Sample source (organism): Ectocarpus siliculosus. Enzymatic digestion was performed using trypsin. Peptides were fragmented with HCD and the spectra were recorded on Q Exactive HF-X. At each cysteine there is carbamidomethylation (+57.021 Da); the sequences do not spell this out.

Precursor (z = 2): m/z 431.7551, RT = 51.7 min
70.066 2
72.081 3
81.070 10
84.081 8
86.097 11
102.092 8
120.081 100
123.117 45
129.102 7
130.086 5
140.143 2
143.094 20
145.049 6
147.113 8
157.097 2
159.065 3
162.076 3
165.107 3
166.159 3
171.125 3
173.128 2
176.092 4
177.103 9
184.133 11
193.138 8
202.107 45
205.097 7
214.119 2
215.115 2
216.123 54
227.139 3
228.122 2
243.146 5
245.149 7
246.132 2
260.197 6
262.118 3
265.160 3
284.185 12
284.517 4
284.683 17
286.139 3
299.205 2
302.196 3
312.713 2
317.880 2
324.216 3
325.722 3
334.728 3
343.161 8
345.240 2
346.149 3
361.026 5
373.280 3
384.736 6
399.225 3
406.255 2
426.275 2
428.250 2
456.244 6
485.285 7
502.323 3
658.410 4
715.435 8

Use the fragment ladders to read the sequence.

For precursor m/z 431.7551 and charge 2+: neutral mass 861.496 Da.

From the C-terminus, the y series, with water plus one proton (19.018) as its origin:
y1 147.113: +128.095 = K
y2 260.197: +113.084 = L/I
y3 373.280: +113.083 = L/I
y4 502.323: +129.043 = E
y? 658.410: +156.087 = a gap that fits R, or G + V (order open)
y? 715.435: +57.025 = G
Taking the last y ion from MH+ leaves 147.07 = F

b fragments, read from the N-terminus, starting with one proton (1.007):
b2 205.097: +204.090 = a gap that fits F + G (order open)
b3 262.118: +57.021 = G

The complement of y 502.323 lies 99.07 from b 262.118: V

Sequence matched: FGGVEIIK (theoretical mass 861.496 Da). Note that the steps do not separate L from I.

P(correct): 0.99
Identified fragments:
* 72.081 = immonium V
* 84.081 = immonium K-NH3
* 86.097 = immonium L/I
* 120.081 = immonium F
* 129.102 = y1-H2O
* 130.086 = y1-NH3
* 147.113 = y1
* 177.103 = a2
* 205.097 = b2
* 214.119 = internal GGV
* 260.197 = y2
* 262.118 = b3
* 286.139 = internal GVE
* 343.161 = internal GGVE
* 373.280 = y3
* 399.225 = internal GVEI
* 502.323 = y4
* 658.410 = y6
* 715.435 = y7